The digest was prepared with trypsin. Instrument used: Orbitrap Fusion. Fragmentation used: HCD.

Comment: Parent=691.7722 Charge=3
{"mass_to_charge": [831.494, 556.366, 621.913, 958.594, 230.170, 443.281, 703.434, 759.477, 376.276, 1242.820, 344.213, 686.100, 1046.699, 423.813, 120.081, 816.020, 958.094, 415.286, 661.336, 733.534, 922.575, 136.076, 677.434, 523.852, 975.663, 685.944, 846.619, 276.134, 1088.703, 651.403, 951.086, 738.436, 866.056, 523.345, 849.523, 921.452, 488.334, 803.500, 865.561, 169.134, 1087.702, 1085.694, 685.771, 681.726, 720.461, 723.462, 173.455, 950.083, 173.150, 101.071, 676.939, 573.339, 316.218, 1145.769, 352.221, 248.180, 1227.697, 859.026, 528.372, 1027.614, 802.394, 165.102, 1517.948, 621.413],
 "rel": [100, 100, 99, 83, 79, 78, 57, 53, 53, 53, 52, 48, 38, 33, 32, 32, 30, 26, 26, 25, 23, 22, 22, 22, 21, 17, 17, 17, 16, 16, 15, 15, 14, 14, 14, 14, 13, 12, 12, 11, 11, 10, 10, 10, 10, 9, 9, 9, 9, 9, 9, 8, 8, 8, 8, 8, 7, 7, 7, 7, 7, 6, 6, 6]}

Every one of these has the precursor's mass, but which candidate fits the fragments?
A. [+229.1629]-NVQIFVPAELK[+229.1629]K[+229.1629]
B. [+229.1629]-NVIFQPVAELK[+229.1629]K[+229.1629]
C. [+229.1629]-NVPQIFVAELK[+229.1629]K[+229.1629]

It's B: [+229.1629]-NVIFQPVAELK[+229.1629]K[+229.1629]. Matching the b and y ions to the spectrum gives 18 for A, 24 for B and 16 for C.

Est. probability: 99%
Peak labels: 831.494 b5, 556.366 b3, 621.913 y7^2, 230.170 cleaved tag, 443.281 b2, 703.434 b4, 759.477 y9^2, 376.276 y1, 1242.820 y7, 344.213 b1, 686.100 p-NH3^3, 1046.699 y5, 423.813 y3^2, 120.081 F immonium, 816.020 y10^2, 415.286 a2, 733.534 y2, 677.434 y8-NH3^2, 523.852 y5^2, 975.663 y4, 685.944 y8^2, 846.619 y3, 276.134 int(FQ), 866.056 y11^2 iso1, 849.523 b11^2, 488.334 y4^2, 803.500 a5, 865.561 y11^2, 685.771 p-H2O^3, 101.071 Q immonium, 676.939 y8-H2O^2, 316.218 a1, 1145.769 y6, 1227.697 b9, 528.372 a3, 1027.614 b7, 1517.948 y9